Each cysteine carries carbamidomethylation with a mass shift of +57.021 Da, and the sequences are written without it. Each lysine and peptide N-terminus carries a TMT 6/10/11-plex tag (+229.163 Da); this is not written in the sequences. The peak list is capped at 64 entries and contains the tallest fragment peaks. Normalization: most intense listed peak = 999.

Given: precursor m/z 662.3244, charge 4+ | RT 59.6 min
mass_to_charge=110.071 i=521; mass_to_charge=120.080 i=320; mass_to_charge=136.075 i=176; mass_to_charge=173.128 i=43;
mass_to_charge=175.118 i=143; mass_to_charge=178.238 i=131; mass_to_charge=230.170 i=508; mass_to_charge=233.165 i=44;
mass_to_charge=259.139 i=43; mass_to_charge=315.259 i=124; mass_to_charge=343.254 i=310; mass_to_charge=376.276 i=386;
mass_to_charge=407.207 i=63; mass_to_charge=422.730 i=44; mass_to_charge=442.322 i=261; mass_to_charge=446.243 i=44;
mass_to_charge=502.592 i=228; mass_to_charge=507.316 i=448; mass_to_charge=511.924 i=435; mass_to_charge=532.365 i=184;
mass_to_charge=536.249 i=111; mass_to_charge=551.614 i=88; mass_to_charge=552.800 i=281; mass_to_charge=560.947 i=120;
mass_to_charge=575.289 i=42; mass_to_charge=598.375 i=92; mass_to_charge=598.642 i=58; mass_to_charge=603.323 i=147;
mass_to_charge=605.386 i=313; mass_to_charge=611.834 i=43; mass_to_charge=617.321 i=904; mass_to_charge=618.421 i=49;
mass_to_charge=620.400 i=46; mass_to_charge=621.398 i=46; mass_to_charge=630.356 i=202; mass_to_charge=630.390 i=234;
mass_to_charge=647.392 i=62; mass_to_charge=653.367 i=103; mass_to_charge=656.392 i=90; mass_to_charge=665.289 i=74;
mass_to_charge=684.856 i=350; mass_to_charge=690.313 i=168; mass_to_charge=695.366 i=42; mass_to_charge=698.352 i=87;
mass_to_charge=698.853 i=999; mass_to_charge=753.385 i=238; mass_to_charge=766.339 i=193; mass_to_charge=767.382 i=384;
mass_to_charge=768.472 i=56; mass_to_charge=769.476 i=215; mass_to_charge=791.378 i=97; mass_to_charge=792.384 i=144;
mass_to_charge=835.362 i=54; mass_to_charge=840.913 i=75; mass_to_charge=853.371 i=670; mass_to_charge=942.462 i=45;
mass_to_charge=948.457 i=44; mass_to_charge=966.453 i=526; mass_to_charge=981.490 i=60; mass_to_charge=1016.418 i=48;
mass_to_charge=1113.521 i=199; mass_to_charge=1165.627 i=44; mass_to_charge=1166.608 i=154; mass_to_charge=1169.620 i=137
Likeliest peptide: SEEDGKEYHFISTEEMTR, near certain
Modified residues: only the fixed ones; Intensity explained: 56%; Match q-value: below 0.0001; Neutral mass: 2645.268 Da
Marked peaks: 175.12 -> y1 +R, 407.21 -> y3 +MT, 536.25 -> y4 +E, 665.29 -> y5 +E, 766.34 -> y6 +T, 853.37 -> y7 +S, 966.45 -> y8 +I, 1113.52 -> y9 +F, 446.24 -> b2 +SE, 575.29 -> b3 +E, 690.31 -> b4 +D, 552.80 -> b6++ +GK, 617.32 -> b7++ +E, 698.85 -> b8++ +Y, 767.38 -> b9++ +H, 511.92 -> b9+++, 840.91 -> b10++ +F, 560.95 -> b10+++, 598.64 -> b11+++ +I, 259.14 -> y2-NH3, 835.36 -> y7-H2O, 110.07 -> imm(H), 120.08 -> imm(F), 136.08 -> imm(Y), 230.17 -> tag ion

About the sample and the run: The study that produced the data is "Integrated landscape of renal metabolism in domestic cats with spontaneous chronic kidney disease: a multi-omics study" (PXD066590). Source organism: Felis catus. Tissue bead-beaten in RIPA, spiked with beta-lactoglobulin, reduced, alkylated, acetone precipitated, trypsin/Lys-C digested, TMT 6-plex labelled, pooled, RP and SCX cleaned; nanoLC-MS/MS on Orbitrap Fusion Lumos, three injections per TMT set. Experimental condition: material: kidney cortex. Peptides were produced with trypsin as the protease. Measurements were performed with Orbitrap Fusion Lumos as the instrument.